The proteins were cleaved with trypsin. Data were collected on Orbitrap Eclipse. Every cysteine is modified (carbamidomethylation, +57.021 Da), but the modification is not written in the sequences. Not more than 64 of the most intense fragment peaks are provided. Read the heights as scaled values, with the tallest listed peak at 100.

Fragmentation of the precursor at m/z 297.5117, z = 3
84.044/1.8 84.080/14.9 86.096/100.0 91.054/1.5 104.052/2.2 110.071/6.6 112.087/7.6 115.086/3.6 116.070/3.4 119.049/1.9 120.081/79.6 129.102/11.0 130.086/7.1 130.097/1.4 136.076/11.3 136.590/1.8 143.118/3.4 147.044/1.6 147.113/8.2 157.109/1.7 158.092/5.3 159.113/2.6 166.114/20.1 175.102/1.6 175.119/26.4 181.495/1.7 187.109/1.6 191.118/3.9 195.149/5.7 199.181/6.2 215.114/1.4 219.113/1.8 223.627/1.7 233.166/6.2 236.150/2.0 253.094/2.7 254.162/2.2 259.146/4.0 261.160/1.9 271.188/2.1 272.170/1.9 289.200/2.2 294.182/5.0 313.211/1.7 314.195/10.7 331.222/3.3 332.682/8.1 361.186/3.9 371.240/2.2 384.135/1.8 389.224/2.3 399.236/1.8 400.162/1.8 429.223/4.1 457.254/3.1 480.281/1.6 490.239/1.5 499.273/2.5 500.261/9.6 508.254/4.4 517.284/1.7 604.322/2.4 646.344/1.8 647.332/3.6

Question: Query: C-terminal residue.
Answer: Arginine, symbol R.

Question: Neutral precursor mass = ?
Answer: Using (m/z − 1.00728) × 3, the mass is 889.513 Da.

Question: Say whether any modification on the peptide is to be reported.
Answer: No.

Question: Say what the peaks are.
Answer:
86.096 → imm. L/I
112.087 → imm. R-NH3
120.081 → imm. F
157.109 → y1-H2O
158.092 → y1-NH3
166.114 → y2++
175.119 → y1
191.118 → FA-CO internal
199.181 → a2
215.114 → y3-NH3++
219.113 → FA internal
223.627 → y3++
233.166 → LF-CO internal
259.146 → y4++
261.160 → LF internal
313.211 → y2-H2O
314.195 → y2-NH3
331.222 → y2
332.682 → y5++
389.224 → y6++
429.223 → y3-NH3
490.239 → FADR internal
499.273 → y4-H2O
500.261 → y4-NH3
517.284 → y4
646.344 → y5-H2O
647.332 → y5-NH3

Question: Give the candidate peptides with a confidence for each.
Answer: LLFADRR
How sure: almost certain, 99%

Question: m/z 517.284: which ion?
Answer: m/z 517.284: y4, the last 4 residues (ADRR), charge 1+.

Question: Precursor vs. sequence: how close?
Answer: The m/z should be 297.5117 in theory, so the error is -0.1 ppm.